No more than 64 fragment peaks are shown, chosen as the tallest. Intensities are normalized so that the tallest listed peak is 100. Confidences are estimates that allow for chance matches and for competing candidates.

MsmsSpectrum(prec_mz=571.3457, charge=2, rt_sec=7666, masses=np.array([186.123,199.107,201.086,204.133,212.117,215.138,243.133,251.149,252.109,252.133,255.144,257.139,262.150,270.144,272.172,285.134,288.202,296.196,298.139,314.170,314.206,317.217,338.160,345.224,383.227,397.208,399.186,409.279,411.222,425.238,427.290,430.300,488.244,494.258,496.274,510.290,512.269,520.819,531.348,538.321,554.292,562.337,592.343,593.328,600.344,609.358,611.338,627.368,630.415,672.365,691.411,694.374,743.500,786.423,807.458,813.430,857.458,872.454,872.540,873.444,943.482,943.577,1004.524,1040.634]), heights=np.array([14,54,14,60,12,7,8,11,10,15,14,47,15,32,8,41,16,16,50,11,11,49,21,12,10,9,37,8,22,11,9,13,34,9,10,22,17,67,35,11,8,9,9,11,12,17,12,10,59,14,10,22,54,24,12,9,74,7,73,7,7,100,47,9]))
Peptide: TPAEIVTILGK
Confidence: firm
PTMs: none | Calculated mass: 1140.6754 Da | Measured neutral mass: 1140.677 Da | Residues the ladder does not order: G10-K11
Peak labels:
ion	m/z
y(2)-H2O	186.123
b(2)	199.107
AE internal	201.086
y(2)	204.133
TI internal	215.138
EI internal	243.133
b(3)-H2O	252.133
b(3)	270.144
IVT-H2O internal	296.196
PAE internal	298.139
AEI internal	314.170
IVT internal	314.206
y(3)	317.217
b(4)	399.186
PAEI internal	411.222
IVTI internal	427.290
y(4)	430.300
b(5)-H2O	494.258
PAEIV internal	510.290
b(5)	512.269
y(10)(2+)	520.819
y(5)	531.348
precursor-H2O(2+)	562.337
b(6)-H2O	593.328
b(6)	611.338
y(6)	630.415
b(7)-H2O	694.374
y(7)	743.500
b(8)-H2O	807.458
y(8)	872.540
y(9)	943.577
y(10)	1040.634
Apparently also in the isolation window: LHILDVM(ox)AEAIPESR (3+), giving b(2) 251.149, y(2) 262.150, y(4) 488.244, b(5) 592.343, y(6) 672.365, b(6) 691.411

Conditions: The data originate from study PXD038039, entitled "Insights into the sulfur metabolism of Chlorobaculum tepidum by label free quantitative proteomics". This sample is of Chlorobaculum tepidum TLS origin. Peptides were produced with trypsin as the protease. Acquired with HCD fragmentation.